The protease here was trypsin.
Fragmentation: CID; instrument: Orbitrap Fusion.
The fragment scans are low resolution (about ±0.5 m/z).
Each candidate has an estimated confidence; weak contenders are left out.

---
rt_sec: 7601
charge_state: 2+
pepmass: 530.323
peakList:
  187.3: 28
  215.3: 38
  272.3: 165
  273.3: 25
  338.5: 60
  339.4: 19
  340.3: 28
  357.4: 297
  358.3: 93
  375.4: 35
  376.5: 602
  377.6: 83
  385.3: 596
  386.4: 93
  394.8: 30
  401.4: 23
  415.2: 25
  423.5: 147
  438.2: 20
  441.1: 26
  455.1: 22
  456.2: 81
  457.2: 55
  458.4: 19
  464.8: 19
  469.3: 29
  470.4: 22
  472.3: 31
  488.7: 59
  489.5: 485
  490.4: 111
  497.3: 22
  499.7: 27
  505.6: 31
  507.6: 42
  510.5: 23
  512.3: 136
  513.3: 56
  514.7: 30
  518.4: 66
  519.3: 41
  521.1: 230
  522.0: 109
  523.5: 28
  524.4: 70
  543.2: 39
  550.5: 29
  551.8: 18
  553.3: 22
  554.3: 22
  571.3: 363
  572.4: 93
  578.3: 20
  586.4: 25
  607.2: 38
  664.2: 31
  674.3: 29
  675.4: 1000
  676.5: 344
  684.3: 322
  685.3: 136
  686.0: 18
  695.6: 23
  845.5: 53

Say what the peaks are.
y1 +K[TMT6plex] 376.5
y2 +L 489.5
y3 +W 675.4
y5 +GI 845.5
y5^2+ 423.5
b2 +DV 215.3
b3 +G 272.3
b4 +I 385.3
b5 +W 571.3
b6 +L 684.3
a2 187.3
a4 357.4
y1 M+1 377.6
b4 M+1 386.4
y2 M+1 490.4
b5 M+1 572.4
y3 M+1 676.5
b6 M+1 685.3

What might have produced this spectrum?
DVGIWLK[TMT6plex] [firm, 98%]

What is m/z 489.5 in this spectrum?
m/z 489.5: y2, the last 2 residues (LK), charge 1+.

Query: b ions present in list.
b2, b3, b4, b5 and b6.

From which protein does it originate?
LEM domain-containing protein 2 (Lemd2, Q6DVA0), residues 341 to 347.

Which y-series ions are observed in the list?
y1, y2, y3 and y5.